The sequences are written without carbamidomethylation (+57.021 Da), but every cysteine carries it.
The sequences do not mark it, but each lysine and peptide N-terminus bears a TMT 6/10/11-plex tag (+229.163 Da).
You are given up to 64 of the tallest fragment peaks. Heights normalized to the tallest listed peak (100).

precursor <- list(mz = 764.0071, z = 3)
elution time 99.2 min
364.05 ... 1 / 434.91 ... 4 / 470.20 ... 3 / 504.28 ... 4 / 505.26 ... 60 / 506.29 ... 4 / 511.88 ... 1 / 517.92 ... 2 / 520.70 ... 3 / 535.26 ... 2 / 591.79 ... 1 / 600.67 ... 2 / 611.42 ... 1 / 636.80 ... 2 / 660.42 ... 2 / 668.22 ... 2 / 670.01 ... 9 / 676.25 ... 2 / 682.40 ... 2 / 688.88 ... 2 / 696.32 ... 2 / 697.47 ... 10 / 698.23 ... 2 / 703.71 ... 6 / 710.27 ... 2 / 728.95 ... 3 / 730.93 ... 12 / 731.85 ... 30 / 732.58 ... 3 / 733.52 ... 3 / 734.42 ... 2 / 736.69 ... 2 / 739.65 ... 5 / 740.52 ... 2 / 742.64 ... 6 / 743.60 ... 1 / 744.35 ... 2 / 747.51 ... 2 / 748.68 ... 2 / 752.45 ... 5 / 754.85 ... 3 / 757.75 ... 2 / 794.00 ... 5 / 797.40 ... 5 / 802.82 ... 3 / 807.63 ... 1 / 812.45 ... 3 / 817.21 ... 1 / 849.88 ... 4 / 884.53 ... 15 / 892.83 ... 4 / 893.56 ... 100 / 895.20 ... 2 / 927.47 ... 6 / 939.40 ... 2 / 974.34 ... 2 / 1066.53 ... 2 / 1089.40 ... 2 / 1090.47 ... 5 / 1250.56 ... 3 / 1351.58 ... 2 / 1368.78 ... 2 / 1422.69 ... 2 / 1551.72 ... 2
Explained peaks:
697.47 y4
812.45 y5 +D
927.47 y6 +D
1090.47 y7 +Y
1250.56 y8 +C
1351.58 y9 +T
1422.69 y10 +A
1551.72 y11 +E
893.56 y13²⁺ +PH
505.26 b2 +CD
434.91 b5²⁺ +PHE
939.40 b6 +A
470.20 b6²⁺
520.70 b7²⁺ +T
682.40 b9²⁺ +CY
797.40 b11²⁺ +DD
670.01 b13³⁺ +GK
884.53 y13-H2O²⁺
730.93 b10-H2O²⁺
506.29 b2 iso1
Ranked matches:
- CDPHEATCYDDGKTY 99%
Chemical formula: C91[13C]8H146N22[15N]2O34S2
Matched intensity: 65%
Precursor neutral mass: 2288.999 Da
Cleavage: one end was not made by the enzyme
Order taken from the database: C1-D2, P3-H4, G12-K13, T14-Y15

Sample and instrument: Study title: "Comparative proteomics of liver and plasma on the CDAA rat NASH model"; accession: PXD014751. Sample origin: Rattus norvegicus. Sample details: strain: Han Wistar (RjHan:WI); time: 12 weeks on diet; diet: CDAA and CSAA animals mixed in one TMT plex. The protease here was trypsin. Note that the data were acquired on Orbitrap Fusion Lumos with CID fragmentation. MS2 resolution: low (0.5 m/z tolerance).